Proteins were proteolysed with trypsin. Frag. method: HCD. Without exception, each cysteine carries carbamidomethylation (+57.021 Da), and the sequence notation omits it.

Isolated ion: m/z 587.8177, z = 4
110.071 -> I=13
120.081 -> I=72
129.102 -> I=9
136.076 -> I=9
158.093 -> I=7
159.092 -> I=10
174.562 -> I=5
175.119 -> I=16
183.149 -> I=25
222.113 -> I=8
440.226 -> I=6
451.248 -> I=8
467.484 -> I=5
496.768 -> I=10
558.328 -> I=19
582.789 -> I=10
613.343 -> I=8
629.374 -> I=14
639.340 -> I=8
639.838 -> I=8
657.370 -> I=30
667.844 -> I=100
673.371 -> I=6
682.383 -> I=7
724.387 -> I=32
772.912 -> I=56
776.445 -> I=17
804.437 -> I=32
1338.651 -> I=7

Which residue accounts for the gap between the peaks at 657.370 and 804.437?
Gap of 147.067 observed, consistent with residue mass 147.068 for phenylalanine (F).

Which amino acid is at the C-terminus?
Arginine, written R.

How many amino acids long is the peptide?
21 residues.

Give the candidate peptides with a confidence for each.
SNRVTVFPIGIGDRYDAAQLR, probability 0.99

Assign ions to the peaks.
120.081 immonium F; 136.076 immonium Y; 158.093 y(1)-NH3; 175.119 y(1); 440.226 b(4)-NH3; 451.248 b(8)^2; 496.768 y(8)^2; 582.789 y(10)^2; 629.374 a(6); 639.340 y(11)^2; 639.838 y(11)^2+i; 657.370 b(6); 667.844 y(12)^2; 673.371 y(6); 724.387 y(13)^2; 772.912 y(14)^2; 776.445 a(7); 804.437 b(7)

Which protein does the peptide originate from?
von Willebrand factor (VWF, P04275), residues 1817 to 1837.

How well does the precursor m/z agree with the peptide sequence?
Using the theoretical m/z of 587.8172, one obtains an error of +0.9 ppm.

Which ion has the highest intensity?
The peak at m/z 667.844 belongs to y(12)^2, i.e. the last 12 residues (GIGDRYDAAQLR), charge 2+.